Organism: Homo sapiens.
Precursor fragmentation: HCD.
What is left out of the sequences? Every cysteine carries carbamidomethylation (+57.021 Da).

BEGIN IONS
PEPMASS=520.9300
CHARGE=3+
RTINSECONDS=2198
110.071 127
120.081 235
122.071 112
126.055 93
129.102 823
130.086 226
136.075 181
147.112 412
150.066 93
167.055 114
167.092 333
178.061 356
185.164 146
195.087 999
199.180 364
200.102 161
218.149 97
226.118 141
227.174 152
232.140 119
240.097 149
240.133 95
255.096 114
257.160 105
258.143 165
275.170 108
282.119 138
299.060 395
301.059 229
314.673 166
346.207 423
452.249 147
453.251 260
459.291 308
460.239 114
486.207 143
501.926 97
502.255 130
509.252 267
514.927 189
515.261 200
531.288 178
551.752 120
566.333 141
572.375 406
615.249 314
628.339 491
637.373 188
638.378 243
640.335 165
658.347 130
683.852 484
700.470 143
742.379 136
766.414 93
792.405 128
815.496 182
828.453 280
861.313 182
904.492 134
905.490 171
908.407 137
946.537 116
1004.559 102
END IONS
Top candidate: GHSGFEMDKLIAQK - firm
Modifications: none
Molecular formula: C68H109N19O21S
Theoretical neutral mass: 1559.7766 Da
Precursor mass error: -5.4 ppm
Bond coverage: 12 of 13
Source protein: 5'-nucleotidase (NT5E, P21589)
Protein positions: 219-232
Organism: Homo sapiens
Residues the ladder does not order: G4-F5
Interpreted peaks: b2 (195.09) | y1-18 (129.10) | y12^2 (683.85) | y3 (346.21) | y1 (147.11) | y5 (572.38) | internal-LI-28 (199.18) | a2 (167.09) | b6 (615.25) | y4 (459.29) | F immonium (120.08) | y1-17 (130.09) | prec-17^3 (515.26) | prec-18^3 (514.93) | b8 (861.31) | y7 (815.50) | y11^2 (640.34) | y2-17 (258.14) | internal-AQ (200.10) | internal-LI (227.17) | y6 (700.47) | b5 (486.21) | b3 (282.12) | H immonium (110.07) | b10^2 (551.75) | y8 (946.54) | y2 (275.17) | y2-18 (257.16) | y13^3 (501.93)